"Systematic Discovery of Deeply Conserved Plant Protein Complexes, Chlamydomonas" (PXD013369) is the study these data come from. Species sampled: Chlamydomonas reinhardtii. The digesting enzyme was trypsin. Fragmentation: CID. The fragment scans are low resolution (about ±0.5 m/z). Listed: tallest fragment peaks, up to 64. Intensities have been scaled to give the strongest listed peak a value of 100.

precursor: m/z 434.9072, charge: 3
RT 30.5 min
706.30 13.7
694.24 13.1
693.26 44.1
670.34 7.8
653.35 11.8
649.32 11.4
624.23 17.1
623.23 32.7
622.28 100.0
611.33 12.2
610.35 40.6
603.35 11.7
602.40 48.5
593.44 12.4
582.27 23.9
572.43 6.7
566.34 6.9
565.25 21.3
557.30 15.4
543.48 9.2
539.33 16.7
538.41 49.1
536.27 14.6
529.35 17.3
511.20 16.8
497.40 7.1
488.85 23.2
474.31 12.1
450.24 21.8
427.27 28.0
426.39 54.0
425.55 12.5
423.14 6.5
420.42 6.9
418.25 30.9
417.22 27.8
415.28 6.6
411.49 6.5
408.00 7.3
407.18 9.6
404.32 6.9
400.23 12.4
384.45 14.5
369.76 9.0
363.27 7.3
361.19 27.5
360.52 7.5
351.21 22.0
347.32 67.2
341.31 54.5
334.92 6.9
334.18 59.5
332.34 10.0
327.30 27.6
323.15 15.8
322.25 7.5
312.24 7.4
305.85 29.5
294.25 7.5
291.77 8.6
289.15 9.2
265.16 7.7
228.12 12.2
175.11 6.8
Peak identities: 228.12 = b2+ | 294.25 = y2+ | 305.85 = b6++ | 327.30 = b3+ | 332.34 = b7-H2O++ | 334.18 = y3-NH3+ | 341.31 = b7++ | 347.32 = y7++ | 351.21 = y3+ | 369.76 = b8++ | 418.25 = b9-H2O++ | 450.24 = y4+ | 488.85 = y10++ | 538.41 = y11++ | 565.25 = y5+ | 566.34 = y5+ isotope | 602.40 = y12++ | 610.35 = b6+ | 611.33 = b6+ isotope | 622.28 = y6+ | 623.23 = y6+ isotope | 693.26 = y7+ | 694.24 = y7+ isotope
First choice: VKVPGEAGDVGFK (near certain, 99%)
Mods: none
Formula: C59H95N15O18
Monoisotopic mass: 1301.6980 Da
Mass error: +1.4 ppm
Share of listed intensity explained: 58%
Bond coverage: 9 of 12
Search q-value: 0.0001
Residues whose order the peaks leave open: P4-E6, F12-K13